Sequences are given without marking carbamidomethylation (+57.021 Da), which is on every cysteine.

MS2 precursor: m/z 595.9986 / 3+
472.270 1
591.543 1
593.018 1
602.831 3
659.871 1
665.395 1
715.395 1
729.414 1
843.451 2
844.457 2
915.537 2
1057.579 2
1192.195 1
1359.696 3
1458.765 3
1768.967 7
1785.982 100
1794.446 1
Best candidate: K[+86.0368]LVEHLHNFIFFR [about even]
Neutral mass: 1784.974 Da
Identified fragments:
y5	729.414
y6	843.451
y10	1359.696
y11	1458.765
b7^2	472.270
b8	1057.579
b9^2	602.831
precursor	1785.982

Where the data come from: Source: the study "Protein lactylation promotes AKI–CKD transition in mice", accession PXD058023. Organism(s): Mus musculus. Conditions of this sample: material: kidney. The proteins underwent trypsin digestion. MS instrument: timsTOF Pro. Fragment peaks have been charge-reduced to 1+ wherever their charge could be determined.